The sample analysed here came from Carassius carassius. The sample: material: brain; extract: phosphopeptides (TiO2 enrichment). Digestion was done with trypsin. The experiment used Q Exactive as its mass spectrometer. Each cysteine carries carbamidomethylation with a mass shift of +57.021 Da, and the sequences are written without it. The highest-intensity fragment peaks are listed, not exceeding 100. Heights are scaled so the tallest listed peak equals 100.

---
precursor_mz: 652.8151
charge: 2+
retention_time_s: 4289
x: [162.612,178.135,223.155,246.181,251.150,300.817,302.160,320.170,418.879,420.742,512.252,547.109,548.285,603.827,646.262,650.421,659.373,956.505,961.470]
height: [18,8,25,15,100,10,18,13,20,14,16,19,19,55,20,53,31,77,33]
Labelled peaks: y2 246.181, y6 659.373, b2 251.150, b5 646.262, y9-98 956.505, b3-98 320.170, b5-98 548.285, b9-98 961.470, a2 223.155, precursor-98(2+) 603.827
ID: HLS[+79.9663]IDIGNEVK
Probability: 90%
Mods: phosphorylation on S3; Elemental formula: C53H90N15O21P; Monoisotopic mass: 1303.6173 Da; Matched intensity: 69%; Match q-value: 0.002; Precursor neutral mass: 1303.616 Da; Order taken from the database: H1-L2, S3-D5, I6-E9, V10-K11